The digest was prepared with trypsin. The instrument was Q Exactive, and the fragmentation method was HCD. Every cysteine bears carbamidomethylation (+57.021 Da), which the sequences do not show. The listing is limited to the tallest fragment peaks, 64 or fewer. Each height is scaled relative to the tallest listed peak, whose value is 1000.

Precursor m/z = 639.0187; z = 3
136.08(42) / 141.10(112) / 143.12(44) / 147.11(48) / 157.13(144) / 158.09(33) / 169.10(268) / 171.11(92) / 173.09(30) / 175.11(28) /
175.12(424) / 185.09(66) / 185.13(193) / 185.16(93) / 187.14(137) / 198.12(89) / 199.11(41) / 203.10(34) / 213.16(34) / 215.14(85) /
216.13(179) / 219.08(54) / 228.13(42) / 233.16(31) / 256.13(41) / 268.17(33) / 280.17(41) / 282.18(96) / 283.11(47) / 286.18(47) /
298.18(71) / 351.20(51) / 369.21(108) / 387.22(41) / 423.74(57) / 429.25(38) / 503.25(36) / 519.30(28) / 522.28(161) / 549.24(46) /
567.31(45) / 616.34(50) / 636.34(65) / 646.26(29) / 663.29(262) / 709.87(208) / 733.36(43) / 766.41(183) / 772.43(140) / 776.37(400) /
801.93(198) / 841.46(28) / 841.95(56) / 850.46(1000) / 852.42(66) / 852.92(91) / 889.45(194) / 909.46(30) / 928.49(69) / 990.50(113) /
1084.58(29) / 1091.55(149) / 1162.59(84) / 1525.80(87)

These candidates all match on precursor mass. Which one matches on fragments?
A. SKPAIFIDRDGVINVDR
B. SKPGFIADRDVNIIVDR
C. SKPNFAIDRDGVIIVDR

A, namely SKPAIFIDRDGVINVDR.

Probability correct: 99%
Peak identities: y1 = 175.12; y4 = 503.25; y5 = 616.34; y7 = 772.43; y9++ = 522.28; y11++ = 636.34; y12++ = 709.87; y13++ = 766.41; y14++ = 801.93; y15++ = 850.46; y15+++ = 567.31; b2 = 216.13; y1-NH3 = 158.09; y15-H2O++ = 841.46; y15-NH3++ = 841.95; b2-H2O = 198.12; b2-NH3 = 199.11; internal PA-CO = 141.10; internal PA = 169.10; internal VI-CO = 185.16; internal VI = 213.16; internal IN = 228.13; internal PAI = 282.18; internal PAIF = 429.25
Likely interfering peptide: IATTLINNMER [z=2] - b2 = 185.13; b3 = 286.18; b4 = 387.22; y4 = 549.24; y5 = 663.29; y6 = 776.37; y7 = 889.45; y8 = 990.50; y9 = 1091.55; y10 = 1162.59